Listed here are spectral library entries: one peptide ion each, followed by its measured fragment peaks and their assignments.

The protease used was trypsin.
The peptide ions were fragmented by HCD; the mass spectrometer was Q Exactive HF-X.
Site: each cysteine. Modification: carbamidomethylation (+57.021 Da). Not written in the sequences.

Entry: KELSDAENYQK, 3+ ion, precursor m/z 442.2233
568.276, 1000
554.836, 975
129.104, 715 y1-H2O
169.136, 688
502.755, 688
573.296, 563 b5
136.078, 482 imm(Y)
217.140, 473
102.057, 462 imm(E)
258.148, 457 b2
147.115, 420 y1
552.284, 360 y4
193.100, 347
762.363, 342
554.337, 321
110.073, 269
130.088, 255 y1-NH3
644.333, 244 b6
276.159, 235
490.786, 234
187.147, 225
555.348, 218
494.243, 207
370.225, 206
445.732, 196
240.137, 195 b2-H2O
104.055, 194
559.762, 184
438.242, 162 y3
890.464, 156
450.724, 151
681.331, 151 y5
605.360, 148
553.277, 147
371.235, 142 b3
215.142, 139
387.191, 136 b7++
226.123, 135
633.318, 134
535.260, 133 y4-NH3
490.287, 128
663.317, 124 y5-H2O
275.175, 124 y2
138.057, 124
440.256, 115 b4-H2O
142.125, 111
175.122, 105
503.250, 101
664.309, 101
504.274, 101
246.093, 90
389.149, 88
369.893, 88
546.324, 82
627.361, 80
243.148, 79
1004.499, 79
405.203, 79
559.273, 79
520.234, 78
101.073, 77 imm(Q)
508.243, 77
543.284, 76
209.095, 73
Confidence: 99%